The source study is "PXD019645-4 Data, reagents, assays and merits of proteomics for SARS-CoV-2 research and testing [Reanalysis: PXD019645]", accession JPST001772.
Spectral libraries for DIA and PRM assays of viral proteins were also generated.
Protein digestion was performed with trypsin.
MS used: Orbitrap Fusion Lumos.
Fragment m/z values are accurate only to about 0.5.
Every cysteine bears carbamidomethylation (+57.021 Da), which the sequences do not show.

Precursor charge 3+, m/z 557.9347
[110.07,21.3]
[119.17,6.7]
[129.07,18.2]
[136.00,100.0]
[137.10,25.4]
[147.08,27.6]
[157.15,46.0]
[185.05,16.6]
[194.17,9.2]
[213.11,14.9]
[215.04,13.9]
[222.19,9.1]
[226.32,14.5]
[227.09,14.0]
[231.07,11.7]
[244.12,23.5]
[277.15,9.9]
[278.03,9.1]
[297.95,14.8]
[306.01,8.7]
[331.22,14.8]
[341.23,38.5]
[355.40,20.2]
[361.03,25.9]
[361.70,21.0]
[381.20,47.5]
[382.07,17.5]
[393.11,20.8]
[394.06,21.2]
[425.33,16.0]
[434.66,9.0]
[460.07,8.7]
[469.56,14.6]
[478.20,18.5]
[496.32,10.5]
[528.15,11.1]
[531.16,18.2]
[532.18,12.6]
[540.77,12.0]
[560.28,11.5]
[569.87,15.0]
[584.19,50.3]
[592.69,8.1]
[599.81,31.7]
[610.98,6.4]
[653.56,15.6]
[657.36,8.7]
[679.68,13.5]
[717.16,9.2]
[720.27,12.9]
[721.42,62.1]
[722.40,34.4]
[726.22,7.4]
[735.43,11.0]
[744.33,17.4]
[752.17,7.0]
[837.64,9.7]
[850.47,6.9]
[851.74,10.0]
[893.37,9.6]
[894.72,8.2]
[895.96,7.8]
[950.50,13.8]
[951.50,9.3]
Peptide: ALECHPDKHPENPK
Assignment confidence: 0.99
Modifications: only the fixed ones | Monoisotopic mass: 1670.7835 Da | Share of listed intensity explained: 33% | Backbone bonds with an ion: 8 of 13 | Residues the ladder does not order: A1-L2, E3-C4, P6-D7, P10-N12
Annotation: 110.07 Imm-H, 129.07 y_1-H2O, 147.08 y_1, 157.15 a_2, 185.05 b_2, 244.12 y_2, 425.33 y_7^2+, 531.16 y_9^2+, 584.19 y_5, 599.81 y_10^2+, 721.42 y_6, 722.40 y_6 isotope, 744.33 y_12^2+